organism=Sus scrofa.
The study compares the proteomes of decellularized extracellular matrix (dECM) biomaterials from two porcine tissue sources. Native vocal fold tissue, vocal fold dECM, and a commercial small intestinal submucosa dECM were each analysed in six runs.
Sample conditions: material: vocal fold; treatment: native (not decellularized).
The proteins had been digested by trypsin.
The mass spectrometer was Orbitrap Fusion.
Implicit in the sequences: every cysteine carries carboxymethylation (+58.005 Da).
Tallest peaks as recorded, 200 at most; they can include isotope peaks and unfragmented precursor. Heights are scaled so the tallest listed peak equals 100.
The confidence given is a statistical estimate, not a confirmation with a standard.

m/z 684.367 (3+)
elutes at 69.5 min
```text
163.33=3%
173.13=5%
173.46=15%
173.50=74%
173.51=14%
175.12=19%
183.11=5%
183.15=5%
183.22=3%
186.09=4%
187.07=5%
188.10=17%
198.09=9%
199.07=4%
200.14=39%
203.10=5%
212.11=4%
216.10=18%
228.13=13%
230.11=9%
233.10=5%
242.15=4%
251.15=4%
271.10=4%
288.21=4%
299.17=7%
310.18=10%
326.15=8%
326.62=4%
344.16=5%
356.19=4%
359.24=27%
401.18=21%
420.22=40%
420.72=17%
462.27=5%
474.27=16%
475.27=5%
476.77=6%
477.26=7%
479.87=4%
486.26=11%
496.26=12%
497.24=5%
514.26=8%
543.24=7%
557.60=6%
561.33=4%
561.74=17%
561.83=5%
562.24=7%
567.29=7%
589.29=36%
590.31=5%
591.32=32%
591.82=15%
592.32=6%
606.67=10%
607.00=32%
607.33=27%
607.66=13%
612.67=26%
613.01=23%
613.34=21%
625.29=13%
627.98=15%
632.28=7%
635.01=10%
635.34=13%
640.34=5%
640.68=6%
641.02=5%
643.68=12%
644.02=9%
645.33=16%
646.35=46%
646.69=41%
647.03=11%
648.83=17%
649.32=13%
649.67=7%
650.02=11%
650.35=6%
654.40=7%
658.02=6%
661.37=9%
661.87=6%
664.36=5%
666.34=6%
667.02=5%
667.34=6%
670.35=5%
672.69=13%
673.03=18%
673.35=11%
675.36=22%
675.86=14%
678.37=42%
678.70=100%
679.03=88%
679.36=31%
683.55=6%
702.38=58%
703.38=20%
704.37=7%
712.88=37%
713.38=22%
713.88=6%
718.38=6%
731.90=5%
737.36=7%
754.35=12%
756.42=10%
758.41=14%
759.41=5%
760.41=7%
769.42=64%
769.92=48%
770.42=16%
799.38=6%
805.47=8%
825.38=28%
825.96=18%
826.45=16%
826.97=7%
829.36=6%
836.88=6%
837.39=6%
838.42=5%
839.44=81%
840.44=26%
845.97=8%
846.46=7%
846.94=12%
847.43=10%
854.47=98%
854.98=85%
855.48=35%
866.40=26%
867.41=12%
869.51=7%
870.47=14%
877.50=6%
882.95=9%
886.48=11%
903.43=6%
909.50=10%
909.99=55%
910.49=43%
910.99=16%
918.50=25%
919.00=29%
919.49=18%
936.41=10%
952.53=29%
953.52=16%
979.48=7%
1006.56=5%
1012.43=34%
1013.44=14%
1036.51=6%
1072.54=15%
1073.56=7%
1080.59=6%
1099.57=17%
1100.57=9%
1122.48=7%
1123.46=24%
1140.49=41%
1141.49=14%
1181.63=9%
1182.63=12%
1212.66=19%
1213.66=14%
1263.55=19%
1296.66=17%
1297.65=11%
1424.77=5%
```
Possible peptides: {"NTQGILKDTQIHLDDALR": "50%", "NTQGILKDTQLHLDDALR": "50%"}
The I/L forms fit the peaks equally well.
Measured neutral mass: 2050.079 Da
Identified fragments, taking the likeliest candidate:
175.12: y1
288.21: y2
359.24: y3
474.27: y4
589.29: y5
702.38: y6
839.44: y7
420.22: y7^2+
952.53: y8
476.77: y8^2+
1080.59: y9
1181.63: y10
591.32: y10^2+
1296.66: y11
648.83: y11^2+
712.88: y12^2+
769.42: y13^2+
825.96: y14^2+
854.47: y15^2+
918.50: y16^2+
612.67: y16^3+
646.35: y17^3+
216.10: b2
344.16: b3
401.18: b4
514.26: b5
870.47: b8
486.26: b9^2+
1099.57: b10
1212.66: b11
675.36: b12^2+
731.90: b13^2+
846.94: b15^2+
704.37: y12-NH3^2+
760.41: y13-H2O^2+
909.50: y16-H2O^2+
909.99: y16-NH3^2+
198.09: b2-H2O
199.07: b2-NH3
326.15: b3-H2O
496.26: b5-H2O
497.24: b5-NH3
838.42: b15-NH3^2+
188.10: a2
678.37: prec-H2O^3+
678.70: prec-NH3^3+
186.09: internal QG
187.07: internal DA
212.11: internal TQ-H2O
230.11: internal TQ
242.15: internal QI
251.15: internal IH
299.17: internal QGI
420.72: y7^2+ iso1
475.27: y4 iso1
591.82: y10^2+ iso1
592.32: y10^2+ iso2
613.01: y16^3+ iso1
613.34: y16^3+ iso2
646.69: y17^3+ iso1
647.03: y17^3+ iso2
675.86: b12^2+ iso1
679.03: prec-NH3^3+ iso1
679.36: prec-NH3^3+ iso2
703.38: y6 iso1
713.38: y12^2+ iso1
713.88: y12^2+ iso2
769.92: y13^2+ iso1
770.42: y13^2+ iso2
840.44: y7 iso1
847.43: b15^2+ iso1
854.98: y15^2+ iso1
855.48: y15^2+ iso2
910.49: y16-NH3^2+ iso1
910.99: y16-NH3^2+ iso2
919.00: y16^2+ iso1
953.52: y8 iso1
1100.57: b10 iso1
1182.63: y10 iso1
1213.66: b11 iso1